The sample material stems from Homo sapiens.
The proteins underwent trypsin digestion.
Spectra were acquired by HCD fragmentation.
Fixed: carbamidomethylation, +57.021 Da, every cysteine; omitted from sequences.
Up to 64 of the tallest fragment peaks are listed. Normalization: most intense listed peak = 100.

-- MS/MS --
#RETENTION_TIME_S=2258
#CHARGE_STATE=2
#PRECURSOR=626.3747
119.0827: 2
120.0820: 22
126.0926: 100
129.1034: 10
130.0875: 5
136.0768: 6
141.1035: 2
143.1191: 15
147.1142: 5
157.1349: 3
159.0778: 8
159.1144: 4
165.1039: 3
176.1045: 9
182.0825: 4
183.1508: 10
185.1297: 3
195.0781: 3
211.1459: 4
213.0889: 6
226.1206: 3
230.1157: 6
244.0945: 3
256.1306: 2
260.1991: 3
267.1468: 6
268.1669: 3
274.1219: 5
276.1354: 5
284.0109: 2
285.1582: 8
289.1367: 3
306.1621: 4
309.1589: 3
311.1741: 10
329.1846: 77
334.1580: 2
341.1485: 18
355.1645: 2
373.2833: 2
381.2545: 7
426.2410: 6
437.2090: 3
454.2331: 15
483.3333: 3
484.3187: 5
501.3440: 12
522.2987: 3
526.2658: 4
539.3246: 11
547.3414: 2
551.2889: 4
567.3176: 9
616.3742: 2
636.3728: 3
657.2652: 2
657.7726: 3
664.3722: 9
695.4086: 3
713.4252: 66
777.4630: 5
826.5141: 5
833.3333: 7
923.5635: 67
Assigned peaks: 329.1846: b3; 923.5635: y8; 713.4252: y6; 341.1485: internal PDQ; 454.2331: internal IPDQ; 501.3440: y4; 539.3246: b5; 183.1508: internal PI-28; 129.1034: y1-18; 311.1741: b3-18; 664.3722: internal PIPDQL; 567.3176: internal PDQLL; 426.2410: b4; 213.0889: internal PD; 147.1142: y1; 484.3187: y4-17; 826.5141: y7; 130.0875: y1-17; 211.1459: internal PI; 551.2889: internal PIPDQ; 522.2987: b5-17; 483.3333: y4-18; 695.4086: y6-18; 636.3728: b6; 244.0945: internal DQ; 260.1991: y2; 616.3742: y5; 373.2833: y3
Sequence: (ac)-TGKPIPDQLLK
Match probability: 90%
Other candidates: TGK(ac)PIPDQLLK (confidence 10%)
The fragments leave the site open.
Calculated monoisotopic mass: 1250.7234 Da; Matched intensity: 58%; Residues whose order the peaks leave open: T1-K3